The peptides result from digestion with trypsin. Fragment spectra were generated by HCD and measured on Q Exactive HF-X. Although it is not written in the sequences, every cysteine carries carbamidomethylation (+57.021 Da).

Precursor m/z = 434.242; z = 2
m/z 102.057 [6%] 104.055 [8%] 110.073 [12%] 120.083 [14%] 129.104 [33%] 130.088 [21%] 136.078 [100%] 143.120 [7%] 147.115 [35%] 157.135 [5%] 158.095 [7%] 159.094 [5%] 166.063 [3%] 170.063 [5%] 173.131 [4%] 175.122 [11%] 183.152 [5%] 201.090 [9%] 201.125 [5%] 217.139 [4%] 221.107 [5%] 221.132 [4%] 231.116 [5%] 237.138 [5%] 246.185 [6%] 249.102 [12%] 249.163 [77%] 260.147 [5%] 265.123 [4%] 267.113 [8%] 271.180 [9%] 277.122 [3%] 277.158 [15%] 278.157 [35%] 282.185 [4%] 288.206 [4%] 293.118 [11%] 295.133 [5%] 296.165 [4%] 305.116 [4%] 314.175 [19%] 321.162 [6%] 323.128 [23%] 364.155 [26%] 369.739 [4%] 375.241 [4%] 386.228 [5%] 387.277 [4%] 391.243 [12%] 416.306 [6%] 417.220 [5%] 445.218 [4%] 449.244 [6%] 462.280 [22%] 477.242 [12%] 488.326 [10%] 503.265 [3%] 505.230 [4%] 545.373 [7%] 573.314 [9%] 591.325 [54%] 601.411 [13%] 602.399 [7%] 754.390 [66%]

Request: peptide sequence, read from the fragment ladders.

Given a precursor m/z of 434.242 and a charge of 2+, the neutral mass equals 866.469 Da.

Reading from the C-terminal end, the y series starts at water plus a proton (19.018):
y1 147.115: +128.097 = K
y2 278.157: +131.042 = M
y3 391.243: +113.086 = L/I
y4 462.280: +71.037 = A
y5 591.325: +129.045 = E
y6 754.390: +163.065 = Y
The last y ion falls 113.09 short of MH+, which corresponds to L/I

Stepping through the b ions from the N-terminus, beginning from a proton (1.007):
b2 277.158: +276.151 = a mass that would fit L/I + Y
b4 477.242: +200.084 = a mass that would fit A + E
Subtracting water and the last b ion from MH+: 372.22 = residues not identified by this step

For the matched peptide, IYEALMK, the calculated mass is 866.457 Da. The mass differences alone cannot distinguish L from I.

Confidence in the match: very strong, 99%
Annotated peaks: 147.12 -> y(1)+, 278.16 -> y(2)+, 391.24 -> y(3)+, 462.28 -> y(4)+, 591.33 -> y(5)+, 296.17 -> y(5)++, 754.39 -> y(6)+, 277.16 -> b(2)+, 477.24 -> b(4)+, 129.10 -> y(1)-H2O+, 130.09 -> y(1)-NH3+, 260.15 -> y(2)-H2O+, 573.31 -> y(5)-H2O+, 249.16 -> a(2)+, 449.24 -> a(4)+, 201.09 -> int. EA, 265.12 -> int. YE-CO, 293.12 -> int. YE, 314.18 -> int. EAL, 364.16 -> int. YEA, 445.22 -> int. EALM, 102.06 -> E immonium, 104.06 -> M immonium, 136.08 -> Y immonium